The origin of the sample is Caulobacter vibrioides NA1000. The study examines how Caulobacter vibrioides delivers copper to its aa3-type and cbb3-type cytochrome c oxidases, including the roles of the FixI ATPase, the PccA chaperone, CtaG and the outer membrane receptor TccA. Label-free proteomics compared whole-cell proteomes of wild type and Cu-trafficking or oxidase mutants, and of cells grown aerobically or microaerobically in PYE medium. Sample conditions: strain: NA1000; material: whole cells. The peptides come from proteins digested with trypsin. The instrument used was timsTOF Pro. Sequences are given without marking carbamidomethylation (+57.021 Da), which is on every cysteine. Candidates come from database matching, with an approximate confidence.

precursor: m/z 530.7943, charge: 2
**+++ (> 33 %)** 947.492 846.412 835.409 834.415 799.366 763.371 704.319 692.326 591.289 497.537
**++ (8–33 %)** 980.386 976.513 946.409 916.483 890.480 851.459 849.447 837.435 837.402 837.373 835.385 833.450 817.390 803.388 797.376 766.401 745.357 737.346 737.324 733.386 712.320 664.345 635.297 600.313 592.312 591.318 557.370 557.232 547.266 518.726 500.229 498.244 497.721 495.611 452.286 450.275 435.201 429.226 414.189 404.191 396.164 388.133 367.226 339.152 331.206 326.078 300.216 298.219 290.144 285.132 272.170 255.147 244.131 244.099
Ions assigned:
ion	m/z
y2	290.14
y5	591.29
y6	692.33
y7	763.37
y8	834.42
y9	947.49
y7-H2O	745.36
y8-NH3	817.39
b5-H2O	452.29
AAT internal	244.13
Candidate: LLAATPGFDR, probability 99%
PTMs: none
Theoretical neutral mass: 1059.5713 Da
Precursor error: +2.6 ppm
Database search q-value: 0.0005
Protein's organism: Caulobacter vibrioides
Measured neutral mass: 1059.574 Da
Order not shown by the fragments: P6-F8, D9-R10